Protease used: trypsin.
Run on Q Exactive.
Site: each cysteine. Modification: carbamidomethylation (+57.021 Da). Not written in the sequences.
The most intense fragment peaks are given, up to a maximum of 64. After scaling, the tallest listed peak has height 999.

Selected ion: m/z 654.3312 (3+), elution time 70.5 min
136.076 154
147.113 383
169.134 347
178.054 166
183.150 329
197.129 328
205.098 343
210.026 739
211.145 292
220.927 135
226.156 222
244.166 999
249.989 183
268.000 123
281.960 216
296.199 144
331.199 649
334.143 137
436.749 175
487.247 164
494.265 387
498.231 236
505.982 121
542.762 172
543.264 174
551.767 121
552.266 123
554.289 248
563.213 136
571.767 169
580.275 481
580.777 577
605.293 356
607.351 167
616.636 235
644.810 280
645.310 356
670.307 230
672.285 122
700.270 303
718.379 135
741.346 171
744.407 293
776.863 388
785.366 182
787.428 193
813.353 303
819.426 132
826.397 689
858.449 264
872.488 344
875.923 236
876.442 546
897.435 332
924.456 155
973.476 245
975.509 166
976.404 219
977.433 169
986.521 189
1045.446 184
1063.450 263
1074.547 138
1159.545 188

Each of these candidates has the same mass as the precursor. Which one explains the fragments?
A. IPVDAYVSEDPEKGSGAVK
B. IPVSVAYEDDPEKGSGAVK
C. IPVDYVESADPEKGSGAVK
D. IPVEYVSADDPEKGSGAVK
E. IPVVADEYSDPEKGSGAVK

IPVVADEYSDPEKGSGAVK, labeled E.

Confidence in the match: 99%
Fragment assignments: 826.397 -> y16 2+; 776.863 -> y15 2+; 494.265 -> y10 2+; 147.113 -> y1; 872.488 -> y9; 183.150 -> a2; 211.145 -> b2; 875.923 -> y17 2+; 436.749 -> y9 2+; 741.346 -> y14 2+; 924.456 -> y18 2+; 136.076 -> immonium Y; 296.199 -> int PVV; 1074.547 -> y11
Probably co-isolated: IKTSEEVAQVGTISANGEK/3 at m/z 654.35, with 605.293 -> y6; 718.379 -> y7; 819.426 -> y8; 876.442 -> y9; 975.509 -> y10; 986.521 -> b9